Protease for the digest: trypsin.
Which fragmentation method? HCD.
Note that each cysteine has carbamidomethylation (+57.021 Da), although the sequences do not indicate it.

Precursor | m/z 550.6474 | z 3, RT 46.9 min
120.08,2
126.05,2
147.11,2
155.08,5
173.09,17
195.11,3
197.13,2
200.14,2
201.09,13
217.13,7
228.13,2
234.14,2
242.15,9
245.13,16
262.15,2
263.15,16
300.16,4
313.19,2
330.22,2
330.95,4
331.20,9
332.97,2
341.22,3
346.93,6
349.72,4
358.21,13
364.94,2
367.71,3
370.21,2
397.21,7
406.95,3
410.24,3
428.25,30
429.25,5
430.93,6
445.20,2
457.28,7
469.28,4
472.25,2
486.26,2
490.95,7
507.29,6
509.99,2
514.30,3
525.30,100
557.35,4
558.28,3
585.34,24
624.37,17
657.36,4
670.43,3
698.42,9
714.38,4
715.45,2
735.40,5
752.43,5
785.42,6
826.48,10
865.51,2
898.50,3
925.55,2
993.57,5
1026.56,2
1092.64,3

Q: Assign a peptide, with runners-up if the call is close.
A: AEPFIVGALQVPPPSK
Match probability: 99%

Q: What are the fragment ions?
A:
- y1 +K, 147.11
- y2 +S, 234.14
- y3 +P, 331.20
- y4 +P, 428.25
- y5 +P, 525.30
- y5^2, 263.15
- y6 +V, 624.37
- y7 +Q, 752.43
- y8 +L, 865.51
- y10 +GA, 993.57
- y11 +V, 1092.64
- b2 +AE, 201.09
- b4 +PF, 445.20
- b6 +IV, 657.36
- b7 +G, 714.38
- b8 +A, 785.42
- b9 +L, 898.50
- b10 +Q, 1026.56
- y3-H2O, 313.19
- y4-H2O, 410.24
- y5-H2O, 507.29
- y7-NH3, 735.40
- y7-H2O^2, 367.71
- a2, 173.09
- internal PP, 195.11
- internal VP, 197.13
- internal QV-CO, 200.14
- internal PF-CO, 217.13
- internal QV, 228.13
- internal LQ, 242.15
- internal PF, 245.13
- internal LQV, 341.22
- internal PFI, 358.21
- internal GALQ, 370.21
- internal PFIV, 457.28
- internal PFIVG, 514.30
- internal PFIVGA, 585.34
- immonium F, 120.08